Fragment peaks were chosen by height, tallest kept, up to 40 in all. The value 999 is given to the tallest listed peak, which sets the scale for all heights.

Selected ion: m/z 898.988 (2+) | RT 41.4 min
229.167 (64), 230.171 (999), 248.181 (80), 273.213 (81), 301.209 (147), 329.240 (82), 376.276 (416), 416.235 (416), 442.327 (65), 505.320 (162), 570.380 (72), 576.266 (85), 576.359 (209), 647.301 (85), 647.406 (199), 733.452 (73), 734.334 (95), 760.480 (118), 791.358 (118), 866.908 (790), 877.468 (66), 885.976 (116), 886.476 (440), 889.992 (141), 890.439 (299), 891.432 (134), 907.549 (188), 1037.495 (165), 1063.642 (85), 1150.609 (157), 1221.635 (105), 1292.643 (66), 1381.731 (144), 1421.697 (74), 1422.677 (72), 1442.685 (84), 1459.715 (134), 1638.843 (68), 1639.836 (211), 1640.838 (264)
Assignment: (+229.16)-ADC(+57.02)ASGVFLAAEK(+229.16)
Confidence: almost certain
Calculated monoisotopic mass: 1795.9544 Da; Share of listed intensity explained: 51%; Cleavages seen: 11 of 12; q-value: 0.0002; Source protein: AP-1 complex subunit gamma (Ap1g1, A0A8I5Y697); Position in protein: 426-438; Taxon: Rattus norvegicus; Measured neutral mass: 1795.961 Da; Stretches of unproven order: L9-A10
Interpreted peaks:
- 376.276: y1
- 505.320: y2
- 576.359: y3
- 760.480: y5
- 907.549: y6
- 1063.642: y8
- 1381.731: y11
- 301.209: b1
- 416.235: b2
- 576.266: b3
- 647.301: b4
- 734.334: b5
- 791.358: b6
- 1037.495: b8
- 1292.643: b11
- 1421.697: b12
- 273.213: a1
- 889.992: precursor-H2O²⁺
- 230.171: tag ion

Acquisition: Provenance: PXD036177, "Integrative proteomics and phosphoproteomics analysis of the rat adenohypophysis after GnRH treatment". The sample analysed here came from Rattus norvegicus. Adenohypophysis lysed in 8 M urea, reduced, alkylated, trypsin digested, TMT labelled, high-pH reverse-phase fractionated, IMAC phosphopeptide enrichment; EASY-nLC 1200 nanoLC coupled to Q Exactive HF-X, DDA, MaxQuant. Sample details: material: adenohypophysis; multiplexed conditions: negative control and GnRH (gonadorelin) treated. The protease used was trypsin. These are HCD spectra.